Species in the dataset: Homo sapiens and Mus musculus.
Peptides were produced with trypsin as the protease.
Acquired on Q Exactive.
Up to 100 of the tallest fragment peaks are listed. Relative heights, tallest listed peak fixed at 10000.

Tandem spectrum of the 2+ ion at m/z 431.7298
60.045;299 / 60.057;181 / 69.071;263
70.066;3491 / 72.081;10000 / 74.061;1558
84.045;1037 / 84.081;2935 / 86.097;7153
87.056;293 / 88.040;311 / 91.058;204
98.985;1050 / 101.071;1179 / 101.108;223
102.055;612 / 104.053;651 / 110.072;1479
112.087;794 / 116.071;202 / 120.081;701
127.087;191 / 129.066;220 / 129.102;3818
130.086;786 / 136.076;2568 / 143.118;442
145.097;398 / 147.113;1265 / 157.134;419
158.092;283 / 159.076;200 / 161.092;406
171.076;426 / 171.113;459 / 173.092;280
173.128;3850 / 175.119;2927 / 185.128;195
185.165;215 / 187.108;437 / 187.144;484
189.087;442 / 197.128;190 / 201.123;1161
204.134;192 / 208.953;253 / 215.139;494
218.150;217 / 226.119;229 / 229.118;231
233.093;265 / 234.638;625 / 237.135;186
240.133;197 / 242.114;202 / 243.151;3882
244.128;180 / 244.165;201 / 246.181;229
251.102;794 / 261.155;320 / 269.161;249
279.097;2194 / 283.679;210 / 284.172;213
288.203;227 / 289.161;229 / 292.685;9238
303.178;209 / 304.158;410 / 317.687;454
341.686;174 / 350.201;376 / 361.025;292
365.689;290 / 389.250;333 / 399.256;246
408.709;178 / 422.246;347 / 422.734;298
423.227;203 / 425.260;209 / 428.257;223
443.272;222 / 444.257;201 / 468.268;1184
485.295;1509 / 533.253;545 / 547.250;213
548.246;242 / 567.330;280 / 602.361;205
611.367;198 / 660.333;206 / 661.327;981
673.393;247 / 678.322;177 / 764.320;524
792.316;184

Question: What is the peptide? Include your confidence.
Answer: YDVPGRR - 90%

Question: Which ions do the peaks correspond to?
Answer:
- y1, 175.12
- y4, 485.30
- y4(2+), 243.15
- y5(2+), 292.69
- y6(2+), 350.20
- b2, 279.10
- y1-NH3, 158.09
- y4-NH3, 468.27
- y4-NH3(2+), 234.64
- y5-NH3, 567.33
- y5-NH3(2+), 284.17
- y6-NH3(2+), 341.69
- a2, 251.10
- VP internal, 197.13
- Imm-P, 70.07
- Imm-V, 72.08
- Imm-D, 88.04
- Imm-R-NH3, 112.09
- Imm-Y, 136.08

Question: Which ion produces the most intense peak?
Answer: The ion Imm-V gives the peak at m/z 72.081; it corresponds to the immonium ion of valine.

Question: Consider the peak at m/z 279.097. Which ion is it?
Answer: That's b2 at m/z 279.097, in other words the first 2 residues (YD), charge 1+.

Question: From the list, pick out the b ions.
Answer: b2.

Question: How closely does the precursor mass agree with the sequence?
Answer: The deviation from the calculated m/z of 431.7301 is -0.8 ppm.